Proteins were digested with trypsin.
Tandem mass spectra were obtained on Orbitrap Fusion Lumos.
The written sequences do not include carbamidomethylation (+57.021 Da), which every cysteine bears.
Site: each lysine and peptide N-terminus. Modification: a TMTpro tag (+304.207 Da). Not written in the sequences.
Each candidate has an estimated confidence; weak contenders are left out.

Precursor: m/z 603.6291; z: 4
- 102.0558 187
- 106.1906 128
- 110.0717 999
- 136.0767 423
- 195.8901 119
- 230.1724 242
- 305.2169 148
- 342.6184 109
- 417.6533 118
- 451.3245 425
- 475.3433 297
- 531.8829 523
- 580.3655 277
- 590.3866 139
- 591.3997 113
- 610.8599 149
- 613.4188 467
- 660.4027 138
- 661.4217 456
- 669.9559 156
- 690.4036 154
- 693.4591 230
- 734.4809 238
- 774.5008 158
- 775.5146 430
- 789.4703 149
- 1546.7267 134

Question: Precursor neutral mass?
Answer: 2410.487 Da, which is the difference m/z − 1.00728 multiplied by 4.

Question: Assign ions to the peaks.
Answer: y_1 = 451.32; y_2 = 580.37; y_3 = 693.46; b_3^2 = 475.34; b_4^2 = 531.88; b_5^2 = 613.42; b_6^2 = 669.96; b_7^2 = 734.48; y_4-18 = 789.47; E immonium = 102.06; H immonium = 110.07; Y immonium = 136.08; tag ion = 305.22

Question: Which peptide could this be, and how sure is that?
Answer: KLVLYLEHNLEK (99%)

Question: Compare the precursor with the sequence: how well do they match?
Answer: Calculated m/z: 603.6265; error: +4.3 ppm.

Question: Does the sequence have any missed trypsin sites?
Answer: 1 missed: after K1.